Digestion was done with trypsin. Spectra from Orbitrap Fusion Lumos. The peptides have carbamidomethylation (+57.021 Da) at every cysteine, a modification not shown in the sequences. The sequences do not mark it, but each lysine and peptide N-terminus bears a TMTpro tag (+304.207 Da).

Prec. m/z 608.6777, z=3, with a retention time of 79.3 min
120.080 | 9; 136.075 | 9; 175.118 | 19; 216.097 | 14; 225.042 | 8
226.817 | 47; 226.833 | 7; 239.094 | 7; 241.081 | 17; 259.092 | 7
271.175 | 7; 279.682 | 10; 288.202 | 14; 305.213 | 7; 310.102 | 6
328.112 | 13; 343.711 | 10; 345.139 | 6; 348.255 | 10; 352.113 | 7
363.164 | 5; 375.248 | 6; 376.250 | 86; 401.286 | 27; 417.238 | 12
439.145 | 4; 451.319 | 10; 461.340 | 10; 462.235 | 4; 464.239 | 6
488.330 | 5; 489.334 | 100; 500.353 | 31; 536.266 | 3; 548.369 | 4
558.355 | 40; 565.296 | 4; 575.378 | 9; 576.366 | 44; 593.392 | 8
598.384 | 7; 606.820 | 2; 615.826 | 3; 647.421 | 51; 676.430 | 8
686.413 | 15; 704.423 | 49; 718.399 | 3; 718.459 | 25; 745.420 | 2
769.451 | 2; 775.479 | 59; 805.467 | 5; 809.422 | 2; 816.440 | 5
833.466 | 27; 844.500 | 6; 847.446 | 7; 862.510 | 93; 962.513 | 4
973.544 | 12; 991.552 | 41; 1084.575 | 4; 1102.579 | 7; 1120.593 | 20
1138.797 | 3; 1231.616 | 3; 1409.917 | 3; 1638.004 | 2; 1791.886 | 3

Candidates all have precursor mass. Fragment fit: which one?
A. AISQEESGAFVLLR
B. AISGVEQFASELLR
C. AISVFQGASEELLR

The peptide is AISQEESGAFVLLR (A). A count of matched b and y ions gives 16 for A, 6 for B and 6 for C.

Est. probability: 99%
Fragment ions: b2 489.33; y8 862.51; b1 376.25; y7 775.48; y5 647.42; b4 704.42; b3 576.37; y9 991.55; b3-H2O 558.36; y4 500.35; y3 401.29; b5 833.47; y6 718.46; y10 1120.59; y1 175.12; EE-H2O internal 241.08; b4-H2O 686.41; y2 288.20; SQ internal 216.10; y9-H2O 973.54; a1 348.26; a2 461.34; imm F 120.08; a4 676.43; cleaved tag 305.21; y2-NH3 271.18; EE internal 259.09; y10-H2O 1102.58; SQE internal 345.14; y8-H2O 844.50; SGAF internal 363.16; b5-NH3 816.44; a5 805.47; b6 962.51; a3 548.37; y11-H2O 2+ 615.83; y11-NH3 1231.62